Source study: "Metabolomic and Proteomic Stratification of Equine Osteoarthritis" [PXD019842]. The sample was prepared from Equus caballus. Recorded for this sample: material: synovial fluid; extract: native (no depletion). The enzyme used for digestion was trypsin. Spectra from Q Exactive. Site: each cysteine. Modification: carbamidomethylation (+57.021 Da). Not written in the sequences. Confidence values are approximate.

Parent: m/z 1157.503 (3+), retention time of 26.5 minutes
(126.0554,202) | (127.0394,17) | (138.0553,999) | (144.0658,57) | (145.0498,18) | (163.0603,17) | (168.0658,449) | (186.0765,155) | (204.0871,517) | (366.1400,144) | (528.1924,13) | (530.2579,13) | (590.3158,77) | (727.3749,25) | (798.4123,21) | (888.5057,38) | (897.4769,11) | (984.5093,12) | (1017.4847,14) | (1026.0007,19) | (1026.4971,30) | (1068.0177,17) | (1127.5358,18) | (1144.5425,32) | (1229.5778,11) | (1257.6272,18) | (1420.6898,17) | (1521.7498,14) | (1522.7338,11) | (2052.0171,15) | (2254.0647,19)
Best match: SSLN(HexNAc3Hex5)QTYICSVAHPASSTK, 90%
Molecular formula: C140H228N28O71S
Matched intensity: 87%
Bond coverage: 9 of 18
Protein: Immunoglobulin heavy constant mu (IGHM, H9GZQ9)
Residues: 203-221
Measured neutral mass: 3469.487 Da
Residues whose order the peaks leave open: S1-Q5, P14-K19
Fragment annotation: oxonium HexNAc fragment at 138.0553, oxonium HexNAc fragment at 144.0658, oxonium HexNAc-2H2O at 168.0658, oxonium HexNAc-H2O at 186.0765, oxonium HexNAc at 204.0871, oxonium HexHexNAc at 366.1400, oxonium Hex2HexNAc at 528.1924, b5 at 530.2579, y6 at 590.3158, y7 at 727.3749, y8 at 798.4123, y9 at 897.4769, y10 at 984.5093, Y0^2 at 1026.0007, Y0^2 M+1 at 1026.4971, y11 at 1144.5425, y12 at 1257.6272, y13 at 1420.6898, y14 at 1521.7498, Y1 at 2254.0647